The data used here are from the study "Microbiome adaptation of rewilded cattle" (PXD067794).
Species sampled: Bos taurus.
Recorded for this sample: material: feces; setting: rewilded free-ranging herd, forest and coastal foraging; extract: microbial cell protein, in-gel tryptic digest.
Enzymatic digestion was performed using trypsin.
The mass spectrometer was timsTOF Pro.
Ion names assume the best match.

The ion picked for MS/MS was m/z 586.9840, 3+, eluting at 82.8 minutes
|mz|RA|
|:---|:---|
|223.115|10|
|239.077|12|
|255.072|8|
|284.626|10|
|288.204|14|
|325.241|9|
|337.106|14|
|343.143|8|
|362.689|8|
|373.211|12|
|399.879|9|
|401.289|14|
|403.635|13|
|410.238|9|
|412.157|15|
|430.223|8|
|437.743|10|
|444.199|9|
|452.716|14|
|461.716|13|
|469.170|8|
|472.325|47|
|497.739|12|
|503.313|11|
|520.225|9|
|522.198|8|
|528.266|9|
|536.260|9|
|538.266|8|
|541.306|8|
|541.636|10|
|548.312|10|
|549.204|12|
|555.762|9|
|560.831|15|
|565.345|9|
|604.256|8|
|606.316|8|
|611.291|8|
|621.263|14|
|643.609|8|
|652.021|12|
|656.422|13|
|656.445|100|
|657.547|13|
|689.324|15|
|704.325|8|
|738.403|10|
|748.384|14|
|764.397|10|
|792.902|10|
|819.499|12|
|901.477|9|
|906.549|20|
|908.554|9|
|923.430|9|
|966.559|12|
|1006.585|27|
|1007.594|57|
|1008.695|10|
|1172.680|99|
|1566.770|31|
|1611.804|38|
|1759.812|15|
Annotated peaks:
288.204,y2
401.289,y3
472.325,y4
656.445,y6
819.499,y7
906.549,y8
1007.594,y9
560.831,y10²⁺
621.263,b6-H2O
373.211,int. AITS
Sequence: TTFAM[+15.9949]AITSYALALIR [confident]
Chemical formula: C80H131N19O23S; Bonds covered: 8 of 15